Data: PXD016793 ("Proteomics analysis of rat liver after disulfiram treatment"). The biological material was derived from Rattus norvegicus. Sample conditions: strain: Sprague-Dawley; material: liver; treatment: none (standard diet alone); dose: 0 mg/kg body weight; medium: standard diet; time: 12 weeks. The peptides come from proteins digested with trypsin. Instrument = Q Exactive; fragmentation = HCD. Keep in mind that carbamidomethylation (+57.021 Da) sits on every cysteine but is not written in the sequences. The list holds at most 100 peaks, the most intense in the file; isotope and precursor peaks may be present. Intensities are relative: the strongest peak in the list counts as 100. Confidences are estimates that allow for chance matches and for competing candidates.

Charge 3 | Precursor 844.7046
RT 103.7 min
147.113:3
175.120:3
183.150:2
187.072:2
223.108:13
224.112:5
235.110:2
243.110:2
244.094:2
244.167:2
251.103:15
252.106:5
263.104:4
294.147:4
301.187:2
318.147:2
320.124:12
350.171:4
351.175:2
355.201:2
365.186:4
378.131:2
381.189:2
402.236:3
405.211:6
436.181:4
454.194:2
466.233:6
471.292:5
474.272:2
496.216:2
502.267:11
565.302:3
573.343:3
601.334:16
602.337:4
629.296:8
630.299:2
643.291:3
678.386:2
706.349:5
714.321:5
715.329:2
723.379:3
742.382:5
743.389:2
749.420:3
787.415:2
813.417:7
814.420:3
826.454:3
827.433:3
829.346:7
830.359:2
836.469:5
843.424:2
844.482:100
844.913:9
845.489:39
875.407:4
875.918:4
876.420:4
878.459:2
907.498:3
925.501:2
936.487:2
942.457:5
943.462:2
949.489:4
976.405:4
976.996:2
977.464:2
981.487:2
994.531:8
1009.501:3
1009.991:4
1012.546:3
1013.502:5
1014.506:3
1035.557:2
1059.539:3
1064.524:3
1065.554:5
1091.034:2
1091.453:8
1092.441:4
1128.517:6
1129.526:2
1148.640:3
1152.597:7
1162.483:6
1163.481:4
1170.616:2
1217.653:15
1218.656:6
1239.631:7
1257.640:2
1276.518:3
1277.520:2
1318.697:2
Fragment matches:
mz,ion
147.11,y1
294.15,y2
365.19,y3
466.23,y4
629.30,y5
742.38,y6
813.42,y7
942.46,y8
1013.50,y9
1128.52,y10
381.19,b4
496.22,b5
643.29,b6
714.32,b7
829.35,b8
976.41,b9
1091.45,b10
1162.48,b11
1276.52,b12
301.19,y3-CH4SO
402.24,y4-CH4SO
565.30,y5-CH4SO
678.39,y6-CH4SO
749.42,y7-CH4SO
878.46,y8-CH4SO
1064.52,y10-CH4SO
378.13,int. DFD
630.30,y5 isotope
715.33,b7 isotope
743.39,y6 isotope
814.42,y7 isotope
943.46,y8 isotope
1014.51,y9 isotope
1129.53,y10 isotope
1163.48,b11 isotope
1277.52,b12 isotope
Potential peptides:
#1 GSVHDFADFDANQDAEALYTAM[+15.9949]K - 0.99
Modified residues: oxidation on M22; Molecular formula: C109H158N28O40S; Calculated mass: 2531.0911 Da; Explained intensity: 25%; Bonds covered: 19 of 22; Neutral mass: 2531.092 Da